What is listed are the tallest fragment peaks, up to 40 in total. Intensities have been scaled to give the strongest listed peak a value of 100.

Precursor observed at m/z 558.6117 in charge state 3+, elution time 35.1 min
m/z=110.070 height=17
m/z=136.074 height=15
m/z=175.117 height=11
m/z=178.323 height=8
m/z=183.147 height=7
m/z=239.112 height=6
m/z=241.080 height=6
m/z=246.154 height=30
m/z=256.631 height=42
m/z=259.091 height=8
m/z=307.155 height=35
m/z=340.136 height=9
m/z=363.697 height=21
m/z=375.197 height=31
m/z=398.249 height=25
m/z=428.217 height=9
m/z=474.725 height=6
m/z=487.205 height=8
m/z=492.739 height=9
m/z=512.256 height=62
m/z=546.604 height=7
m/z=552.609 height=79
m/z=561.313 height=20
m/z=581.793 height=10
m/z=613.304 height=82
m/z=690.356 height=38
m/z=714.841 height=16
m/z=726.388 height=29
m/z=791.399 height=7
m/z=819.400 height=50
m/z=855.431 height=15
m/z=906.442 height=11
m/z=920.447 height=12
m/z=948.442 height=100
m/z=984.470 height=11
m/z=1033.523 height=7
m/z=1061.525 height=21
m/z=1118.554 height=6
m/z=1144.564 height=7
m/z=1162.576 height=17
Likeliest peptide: RLQYEEELTHEAR
P(correct): 99%
Next best: -
Calculated monoisotopic mass: 1672.8169 Da; Intensity explained: 94%; Observed mass: 1672.813 Da; Order not fixed by the main ion series: R1-Q3
Identified fragments: [(110.070, "imm. H"), (136.074, "imm. Y"), (175.117, "y1"), (239.112, "int. TH"), (241.080, "int. EE-18"), (246.154, "y2"), (256.631, "y4(2+)"), (259.091, "int. EE"), (307.155, "y5(2+)"), (363.697, "y6(2+)"), (375.197, "y3"), (398.249, "b3"), (428.217, "y7(2+)"), (474.725, "b7(2+)"), (492.739, "y8(2+)"), (512.256, "y4"), (552.609, "parent-18(3+)"), (561.313, "b4"), (581.793, "b9(2+)"), (613.304, "y5"), (690.356, "b5"), (714.841, "b11(2+)"), (726.388, "y6"), (791.399, "a6"), (819.400, "b6"), (855.431, "y7"), (920.447, "a7"), (948.442, "b7"), (984.470, "y8"), (1033.523, "a8"), (1061.525, "b8"), (1144.564, "b9-18"), (1162.576, "b9")]

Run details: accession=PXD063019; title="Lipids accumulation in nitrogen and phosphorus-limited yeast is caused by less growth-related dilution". The study covers Yarrowia lipolytica and Rhodotorula toruloides. Proteins were cut into peptides with trypsin. Fragmentation = HCD.